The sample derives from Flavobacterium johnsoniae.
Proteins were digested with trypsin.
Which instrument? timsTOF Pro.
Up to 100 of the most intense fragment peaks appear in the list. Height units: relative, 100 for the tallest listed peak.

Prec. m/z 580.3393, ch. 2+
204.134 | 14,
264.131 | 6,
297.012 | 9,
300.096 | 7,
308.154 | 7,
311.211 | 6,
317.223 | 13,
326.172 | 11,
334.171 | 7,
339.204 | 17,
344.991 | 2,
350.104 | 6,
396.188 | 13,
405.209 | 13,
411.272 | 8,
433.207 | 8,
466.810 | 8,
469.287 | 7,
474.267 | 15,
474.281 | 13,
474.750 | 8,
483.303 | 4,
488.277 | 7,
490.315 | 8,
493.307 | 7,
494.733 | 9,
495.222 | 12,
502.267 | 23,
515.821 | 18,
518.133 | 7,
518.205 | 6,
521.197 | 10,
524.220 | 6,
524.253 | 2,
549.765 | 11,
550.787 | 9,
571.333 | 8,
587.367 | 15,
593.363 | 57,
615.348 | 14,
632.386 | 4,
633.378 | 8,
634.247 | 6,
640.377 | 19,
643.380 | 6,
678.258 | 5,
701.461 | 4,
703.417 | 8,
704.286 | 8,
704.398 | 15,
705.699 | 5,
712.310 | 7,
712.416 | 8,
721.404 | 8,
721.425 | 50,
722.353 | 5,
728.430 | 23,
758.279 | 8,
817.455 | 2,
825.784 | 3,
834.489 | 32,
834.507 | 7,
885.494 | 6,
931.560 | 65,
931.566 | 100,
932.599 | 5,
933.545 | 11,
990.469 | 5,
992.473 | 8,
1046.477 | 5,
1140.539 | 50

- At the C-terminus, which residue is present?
  K = lysine.

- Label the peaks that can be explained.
  204.13: y2; 317.22: y3; 593.36: y5; 721.43: y6; 834.51: y7; 931.56: y8; 515.82: y9^2+; 326.17: b3; 704.40: y6-NH3; 571.33: prec-H2O^2+; 339.20: int. PIQ; 502.27: int. PIQY; 615.35: int. PIQYL; 728.43: int. PIQYLL

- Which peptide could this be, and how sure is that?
    EVPIQYLLGK (0.99)

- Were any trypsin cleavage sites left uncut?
  Count: 0.